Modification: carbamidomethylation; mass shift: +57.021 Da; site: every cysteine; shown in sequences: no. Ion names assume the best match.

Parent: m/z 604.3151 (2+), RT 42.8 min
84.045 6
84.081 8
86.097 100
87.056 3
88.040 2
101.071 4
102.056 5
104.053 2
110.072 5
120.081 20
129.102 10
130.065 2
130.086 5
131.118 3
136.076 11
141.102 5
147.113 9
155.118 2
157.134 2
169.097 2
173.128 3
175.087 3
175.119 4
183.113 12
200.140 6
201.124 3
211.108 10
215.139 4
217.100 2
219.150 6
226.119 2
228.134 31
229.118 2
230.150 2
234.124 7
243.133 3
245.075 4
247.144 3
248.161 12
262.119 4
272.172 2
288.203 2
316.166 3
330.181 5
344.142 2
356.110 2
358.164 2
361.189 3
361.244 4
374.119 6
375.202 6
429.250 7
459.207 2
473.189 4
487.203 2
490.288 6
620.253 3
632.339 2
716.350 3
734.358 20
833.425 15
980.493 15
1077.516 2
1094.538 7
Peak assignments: 147.113 y1 +K, 248.161 y2 +T, 361.244 y3 +I, 490.288 y4 +E, 734.358 y6 +ED, 833.425 y7 +V, 980.493 y8 +F, 1094.538 y9 +N, 228.134 b2 +IN, 375.202 b3 +F, 129.102 y1-H2O, 130.086 y1-NH3, 230.150 y2-H2O, 716.350 y6-H2O, 1077.516 y9-NH3, 211.108 b2-NH3, 200.140 a2, 201.124 int(VE-CO), 215.139 int(IT), 219.150 int(FV-CO), 229.118 int(VE), 234.124 int(NF-CO), 243.133 int(EI), 245.075 int(ED), 247.144 int(FV), 262.119 int(NF), 356.110 int(EDE-H2O), 358.164 int(DEI), 361.189 int(NFV), 374.119 int(EDE), 459.207 int(DEIT), 473.189 int(VEDE), 487.203 int(EDEI), 84.045 imm E-H2O, 84.081 imm K-NH3, 86.097 imm L/I, 87.056 imm N, 88.040 imm D, 102.056 imm E, 120.081 imm F
Putative peptide: INFVEDEITK
Estimated probability: 0.99
Next best: none found
Mods: none
Monoisotopic mass: 1206.6132 Da
Mass error: +2.0 ppm
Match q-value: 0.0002
Neutral mass: 1206.616 Da
Stretches of unproven order: E5-D6

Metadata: Enzyme: trypsin. Fragmented by HCD.